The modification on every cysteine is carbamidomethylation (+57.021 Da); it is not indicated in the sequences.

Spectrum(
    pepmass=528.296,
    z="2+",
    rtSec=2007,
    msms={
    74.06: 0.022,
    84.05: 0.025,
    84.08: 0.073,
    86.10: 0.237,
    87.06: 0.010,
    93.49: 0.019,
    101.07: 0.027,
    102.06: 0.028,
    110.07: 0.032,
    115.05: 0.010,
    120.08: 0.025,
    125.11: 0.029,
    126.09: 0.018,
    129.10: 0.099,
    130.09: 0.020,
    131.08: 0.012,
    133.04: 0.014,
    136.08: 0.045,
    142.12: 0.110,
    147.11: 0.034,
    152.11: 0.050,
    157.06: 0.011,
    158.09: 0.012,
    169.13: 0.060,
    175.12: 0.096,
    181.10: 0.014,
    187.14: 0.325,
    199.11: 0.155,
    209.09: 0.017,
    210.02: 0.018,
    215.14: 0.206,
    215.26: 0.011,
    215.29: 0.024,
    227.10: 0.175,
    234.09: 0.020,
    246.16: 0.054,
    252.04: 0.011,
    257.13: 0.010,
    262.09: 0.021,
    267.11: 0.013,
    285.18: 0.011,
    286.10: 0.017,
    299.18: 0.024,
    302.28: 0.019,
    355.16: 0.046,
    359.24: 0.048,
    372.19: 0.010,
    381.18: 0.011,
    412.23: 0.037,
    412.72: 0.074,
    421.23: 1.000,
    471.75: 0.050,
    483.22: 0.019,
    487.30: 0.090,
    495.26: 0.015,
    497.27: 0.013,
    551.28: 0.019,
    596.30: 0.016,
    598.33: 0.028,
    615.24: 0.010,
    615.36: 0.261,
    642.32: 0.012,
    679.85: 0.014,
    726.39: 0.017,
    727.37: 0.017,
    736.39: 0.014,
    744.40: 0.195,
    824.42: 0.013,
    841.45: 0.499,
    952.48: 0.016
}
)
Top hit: LTPEQQLAR
Estimated probability: 99%
Modified residues: none; Elemental formula: C45H78N14O15; Calculated mass: 1054.5771 Da; Cleavages seen: 8 of 8; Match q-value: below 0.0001; Neutral mass: 1054.577 Da
Marked peaks: immonium T at 74.06, immonium E-H2O at 84.05, immonium L/I at 86.10, immonium Q at 101.07, immonium E at 102.06, y1-NH3 at 158.09, y1 at 175.12, TP-H2O internal at 181.10, a2 at 187.14, TP internal at 199.11, PE-H2O internal at 209.09, b2 at 215.14, PE internal at 227.10, y2 at 246.16, QQ internal at 257.13, PEQ internal at 355.16, y3 at 359.24, y7-H2O²⁺ at 412.23, y7-NH3²⁺ at 412.72, y7²⁺ at 421.23, y8²⁺ at 471.75, PEQQ internal at 483.22, y4 at 487.30, b5-H2O at 551.28, PEQQL internal at 596.30, y5-NH3 at 598.33, y5 at 615.36, y6-H2O at 726.39, y6-NH3 at 727.37, y6 at 744.40, y7-NH3 at 824.42, y7 at 841.45

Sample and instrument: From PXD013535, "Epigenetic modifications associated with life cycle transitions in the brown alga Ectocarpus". The sample material stems from Ectocarpus siliculosus. Experimental condition: strain: Ec32; material: histones from isolated nuclei; extract: acid-extracted histones, SDS-PAGE gel band, protease digest. Cleaved with trypsin. Run on Q Exactive HF-X, fragmented with HCD.